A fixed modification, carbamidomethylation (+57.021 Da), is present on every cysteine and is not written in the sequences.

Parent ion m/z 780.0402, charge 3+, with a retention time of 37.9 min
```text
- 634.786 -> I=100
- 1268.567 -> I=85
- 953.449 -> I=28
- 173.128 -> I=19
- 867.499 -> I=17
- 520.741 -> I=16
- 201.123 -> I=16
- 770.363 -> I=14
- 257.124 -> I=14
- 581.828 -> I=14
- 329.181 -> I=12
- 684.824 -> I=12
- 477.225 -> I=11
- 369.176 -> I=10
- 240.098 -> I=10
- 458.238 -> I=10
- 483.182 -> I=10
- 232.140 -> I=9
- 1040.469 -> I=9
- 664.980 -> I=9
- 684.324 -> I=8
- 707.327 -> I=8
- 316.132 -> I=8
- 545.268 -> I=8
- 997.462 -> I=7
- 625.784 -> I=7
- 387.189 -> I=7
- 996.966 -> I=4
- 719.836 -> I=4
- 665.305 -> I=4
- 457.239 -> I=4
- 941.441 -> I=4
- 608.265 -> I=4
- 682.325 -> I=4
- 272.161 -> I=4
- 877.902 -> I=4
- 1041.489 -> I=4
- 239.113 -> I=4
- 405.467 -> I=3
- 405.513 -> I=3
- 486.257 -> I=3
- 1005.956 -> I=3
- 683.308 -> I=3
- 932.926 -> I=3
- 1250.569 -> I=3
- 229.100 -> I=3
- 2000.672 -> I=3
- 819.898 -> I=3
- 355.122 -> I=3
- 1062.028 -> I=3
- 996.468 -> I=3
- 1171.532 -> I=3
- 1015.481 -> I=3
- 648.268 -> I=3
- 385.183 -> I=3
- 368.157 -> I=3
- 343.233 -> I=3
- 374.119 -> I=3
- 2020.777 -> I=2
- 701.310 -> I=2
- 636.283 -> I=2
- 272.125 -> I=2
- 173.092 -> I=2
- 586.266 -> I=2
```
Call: SLQQQDVTAVPMSPSSHSPEGR (prob. 0.99)
Modifications: none
Chemical formula: C96H156N30O36S
Error: -1.3 ppm
Intensity explained: 76%
Bonds covered: 16 of 21
Measured neutral mass: 2337.099 Da
Stretches of unproven order: S1-L2, Q5-D6, P14-S15, P19-E20, G21-R22
Assignments:
  173.092 int(TA)
  173.128 a2
  201.123 b2
  229.100 int(PM)
  232.140 y2
  257.124 int(QQ)
  272.125 int(SPS)
  272.161 int(VTA)
  316.132 int(PMS)
  329.181 b3
  385.183 y7^2
  387.189 int(DVTA)
  457.239 b4
  458.238 y4
  477.225 y9^2
  520.741 y10^2
  545.268 y5
  586.266 y11^2
  625.784 y12-H2O^2
  634.786 y12^2
  665.305 y6-NH3
  682.325 y6
  684.324 y13^2
  684.824 y13^2 M+1
  719.836 y14^2
  770.363 y15^2
  819.898 y16^2
  932.926 y18-NH3^2
  941.441 y18^2
  953.449 y9
  996.468 y19-H2O^2
  996.966 y19-NH3^2
  997.462 y19-NH3^2 M+1
  1040.469 y10
  1268.567 y12

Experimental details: Sample source (organism): Homo sapiens. Digest: trypsin. Fragmented by HCD.